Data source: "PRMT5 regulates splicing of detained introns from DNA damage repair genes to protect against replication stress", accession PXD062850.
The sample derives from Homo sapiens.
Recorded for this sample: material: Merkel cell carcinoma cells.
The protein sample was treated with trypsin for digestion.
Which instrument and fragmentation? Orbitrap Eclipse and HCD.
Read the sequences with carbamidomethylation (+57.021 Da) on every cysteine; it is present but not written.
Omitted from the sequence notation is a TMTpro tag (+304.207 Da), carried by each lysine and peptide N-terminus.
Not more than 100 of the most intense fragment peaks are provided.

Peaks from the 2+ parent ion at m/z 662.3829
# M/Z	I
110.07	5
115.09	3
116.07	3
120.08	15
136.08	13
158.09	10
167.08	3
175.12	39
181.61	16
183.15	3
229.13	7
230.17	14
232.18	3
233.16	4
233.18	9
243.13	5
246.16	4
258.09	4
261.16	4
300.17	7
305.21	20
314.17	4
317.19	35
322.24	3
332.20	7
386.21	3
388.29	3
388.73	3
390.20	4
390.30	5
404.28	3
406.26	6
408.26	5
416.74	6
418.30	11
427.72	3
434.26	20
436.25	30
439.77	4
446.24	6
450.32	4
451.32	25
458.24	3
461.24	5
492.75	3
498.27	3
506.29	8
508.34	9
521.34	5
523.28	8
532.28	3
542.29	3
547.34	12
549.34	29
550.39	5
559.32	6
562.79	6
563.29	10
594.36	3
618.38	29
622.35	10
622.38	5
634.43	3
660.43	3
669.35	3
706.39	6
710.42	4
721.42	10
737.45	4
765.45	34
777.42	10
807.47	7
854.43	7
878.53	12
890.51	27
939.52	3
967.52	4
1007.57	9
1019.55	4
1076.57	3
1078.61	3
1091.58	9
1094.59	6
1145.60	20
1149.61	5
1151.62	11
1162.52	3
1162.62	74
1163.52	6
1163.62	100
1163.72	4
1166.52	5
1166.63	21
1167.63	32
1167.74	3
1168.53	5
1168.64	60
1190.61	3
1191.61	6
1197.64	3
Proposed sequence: ELAFLEAAR
Conf.: 0.99
Modifications: only the fixed ones
Molecular formula: C54[13C]7H99N13[15N]2O17
Precursor error: -0.5 ppm
Matched intensity: 32%
Bond coverage: 8 of 8
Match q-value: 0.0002
From protein: Ethanolamine-phosphate cytidylyltransferase (PCYT2, Q99447)
Protein positions: 367-375
Measured neutral mass: 1322.751 Da
Order taken from the database: none
Peak assignments:
mz,ion
175.12,y1
246.16,y2
317.19,y3
446.24,y4
559.32,y5
706.39,y6
777.42,y7
890.51,y8
434.26,b1
547.34,b2
618.38,b3
765.45,b4
878.53,b5
1007.57,b6
1078.61,b7
158.09,y1-NH3
229.13,y2-NH3
300.17,y3-NH3
542.29,y5-NH3
406.26,a1
737.45,a4
314.17,internal LEA
332.20,internal LAF
390.20,internal FLE
461.24,internal AFLE
120.08,F immonium
305.21,cleaved tag
Likely co-fragmented peptide: SNYQGLPLPCVK (3+), giving y1 451.32, b2 506.29, y2 550.39, b3 669.35, y3 710.42, y4 807.47, b5 854.43, b6 967.52